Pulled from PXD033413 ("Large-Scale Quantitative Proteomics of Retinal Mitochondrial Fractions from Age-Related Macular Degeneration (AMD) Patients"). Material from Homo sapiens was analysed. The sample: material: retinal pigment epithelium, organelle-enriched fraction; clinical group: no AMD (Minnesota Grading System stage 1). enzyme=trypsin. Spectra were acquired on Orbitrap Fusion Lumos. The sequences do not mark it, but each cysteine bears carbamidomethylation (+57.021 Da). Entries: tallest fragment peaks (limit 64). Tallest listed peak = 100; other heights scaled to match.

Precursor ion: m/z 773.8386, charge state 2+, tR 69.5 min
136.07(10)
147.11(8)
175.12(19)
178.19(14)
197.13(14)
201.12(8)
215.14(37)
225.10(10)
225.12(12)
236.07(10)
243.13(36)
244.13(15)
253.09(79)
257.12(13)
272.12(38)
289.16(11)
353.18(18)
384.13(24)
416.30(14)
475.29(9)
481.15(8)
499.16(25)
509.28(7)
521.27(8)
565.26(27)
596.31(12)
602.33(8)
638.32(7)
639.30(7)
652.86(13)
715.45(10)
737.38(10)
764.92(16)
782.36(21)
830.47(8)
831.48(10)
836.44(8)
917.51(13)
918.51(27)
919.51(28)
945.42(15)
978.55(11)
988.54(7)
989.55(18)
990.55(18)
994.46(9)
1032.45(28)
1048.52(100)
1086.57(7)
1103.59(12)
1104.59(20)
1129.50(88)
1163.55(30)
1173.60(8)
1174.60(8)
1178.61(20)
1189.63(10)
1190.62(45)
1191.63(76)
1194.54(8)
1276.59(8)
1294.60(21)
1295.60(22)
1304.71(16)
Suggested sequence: DHMDPYWALENR
Est. probability: 99%
Not ruled out: none close
Mods: none | Chemical formula: C68H95N19O21S | Matched intensity: 30% | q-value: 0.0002 | Organism: Homo sapiens | Measured neutral mass: 1545.663 Da | Stretches of unproven order: D1-H2, P5-W7, A8-E10
Assigned peaks:
136.07(10) "immonium Y"
147.11(8) "?"
175.12(19) "y1"
178.19(14) "?"
197.13(14) "?"
201.12(8) "?"
215.14(37) "?"
225.10(10) "a2"
225.12(12) "?"
236.07(10) "?"
243.13(36) "?"
244.13(15) "?"
253.09(79) "b2"
257.12(13) "?"
272.12(38) "?"
289.16(11) "y2"
353.18(18) "?"
384.13(24) "b3"
416.30(14) "?"
475.29(9) "?"
481.15(8) "b4-H2O"
499.16(25) "b4"
509.28(7) "?"
521.27(8) "?"
565.26(27) "?"
596.31(12) "?"
602.33(8) "y5"
638.32(7) "?"
639.30(7) "y10-NH3²⁺"
652.86(13) "?"
715.45(10) "?"
737.38(10) "?"
764.92(16) "?"
782.36(21) "?"
830.47(8) "?"
831.48(10) "?"
836.44(8) "?"
917.51(13) "?"
918.51(27) "?"
919.51(28) "?"
945.42(15) "?"
978.55(11) "?"
988.54(7) "?"
989.55(18) "?"
990.55(18) "?"
994.46(9) "?"
1032.45(28) "?"
1048.52(100) "y8"
1086.57(7) "?"
1103.59(12) "?"
1104.59(20) "?"
1129.50(88) "?"
1163.55(30) "y9"
1173.60(8) "?"
1174.60(8) "?"
1178.61(20) "?"
1189.63(10) "?"
1190.62(45) "?"
1191.63(76) "?"
1194.54(8) "?"
1276.59(8) "y10-H2O"
1294.60(21) "y10"
1295.60(22) "y10 iso1"
1304.71(16) "?"
Probable second peptide in the scan: GDVFPSYTCTCLK, 2+, precursor 774.34. Ions: 147.11: y1, 272.12: b3, 521.27: y4, 782.36: y6, 945.42: y7, 1032.45: y8, 1129.50: y9